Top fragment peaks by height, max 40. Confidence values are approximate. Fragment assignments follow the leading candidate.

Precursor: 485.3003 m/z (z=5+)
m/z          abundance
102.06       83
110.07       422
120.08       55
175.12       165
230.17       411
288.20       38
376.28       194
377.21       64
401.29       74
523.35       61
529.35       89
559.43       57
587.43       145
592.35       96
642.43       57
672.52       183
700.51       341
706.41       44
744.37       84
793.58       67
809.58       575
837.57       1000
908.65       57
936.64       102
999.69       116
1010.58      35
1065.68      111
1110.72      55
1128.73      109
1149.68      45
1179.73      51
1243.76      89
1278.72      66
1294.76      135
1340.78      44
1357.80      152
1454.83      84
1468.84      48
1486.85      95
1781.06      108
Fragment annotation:
175.12	y1+ +R
288.20	y2+ +L
401.29	y3+ +L
529.35	y4+ +Q
642.43	y5+ +L
999.69	y6+ +K(+229.16)
1128.73	y7+ +E
1243.76	y8+ +D
1357.80	y9+ +N
1486.85	y10+ +E
587.43	b1+ +(+229.16)-K(+229.16)
700.51	b2+ +L
837.57	b3+ +H
936.64	b4+ +V
1065.68	b5+ +E
1179.73	b6+ +N
1294.76	b7+ +D
1781.06	b9+ +EK(+229.16)
1110.72	y7-H2O+
1340.78	y9-NH3+
1468.84	y10-H2O+
559.43	a1+
672.52	a2+
809.58	a3+
908.65	a4+
102.06	imm. E
110.07	imm. H
230.17	intact tag
Match: (+229.16)-K(+229.16)LHVENDEK(+229.16)LQLLR
Assignment confidence: 0.99
Modifications: a TMT 6/10/11-plex tag on the N-terminus, a TMT 6/10/11-plex tag on K1 and a TMT 6/10/11-plex tag on K9
Precursor mass error: -1.0 ppm
Share of listed intensity explained: 85%
Cleavages seen: 13 of 13
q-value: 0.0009
Protein match: RB1-inducible coiled-coil protein 1 (RB1CC1, Q8TDY2)
Position in protein: 964-977

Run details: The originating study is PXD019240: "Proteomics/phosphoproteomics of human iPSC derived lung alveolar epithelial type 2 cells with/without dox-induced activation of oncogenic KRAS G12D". Species: Homo sapiens. Sample conditions: strain: iPSC line with NKX2-1 GFP and SFTPC tdTomato reporters; material: iPSC-derived alveolar epithelial type 2 cells; genotype: doxycycline-inducible KRAS G12D in AAVS1; extract: whole proteome; tmt mix: doxycycline vs vehicle. The proteins were cleaved with trypsin. Acquisition was done on Q Exactive HF-X. Where isotope peaks gave a fragment's charge, it was converted to its singly charged m/z.